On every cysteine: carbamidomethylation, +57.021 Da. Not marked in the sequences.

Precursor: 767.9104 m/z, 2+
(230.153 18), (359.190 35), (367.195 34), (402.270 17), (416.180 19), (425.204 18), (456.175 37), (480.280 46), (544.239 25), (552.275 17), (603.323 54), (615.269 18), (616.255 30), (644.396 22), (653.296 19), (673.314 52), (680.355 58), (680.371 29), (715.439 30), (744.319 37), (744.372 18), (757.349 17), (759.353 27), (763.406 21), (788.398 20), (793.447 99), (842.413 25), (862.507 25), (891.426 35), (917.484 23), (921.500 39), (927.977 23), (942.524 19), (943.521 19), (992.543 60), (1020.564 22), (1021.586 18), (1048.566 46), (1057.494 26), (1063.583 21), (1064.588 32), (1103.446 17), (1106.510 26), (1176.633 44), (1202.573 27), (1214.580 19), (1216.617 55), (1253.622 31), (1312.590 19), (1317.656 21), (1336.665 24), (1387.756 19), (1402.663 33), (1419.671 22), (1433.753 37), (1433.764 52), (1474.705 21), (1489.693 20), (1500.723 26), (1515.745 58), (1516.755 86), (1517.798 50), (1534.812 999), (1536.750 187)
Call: TKEQADFAIEALAK
Estimated confidence: tentative, 45%
Other contenders: TKEQADFALEALAK - tentative, 45%
The I/L forms fit the peaks equally well.
Precursor neutral mass: 1533.806 Da
What each peak is (top candidate):
1534.812	parent
1433.764	y13
673.314	b6
1048.566	y10
1176.633	y11
359.190	b3
891.426	b8
715.439	y7
862.507	y8
644.396	y6
1317.656	b12
230.153	b2
402.270	y4

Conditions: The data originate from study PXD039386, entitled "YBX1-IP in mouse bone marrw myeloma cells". Sample: Mus musculus. Sample details: material: bone marrow myeloma cells; treatment: immunoprecipitation with anti-YBX1 antibody; extract: YBX1 immunoprecipitate, in-gel trypsin digest. Digestion enzyme: trypsin. Instrument: Q Exactive HF, CID.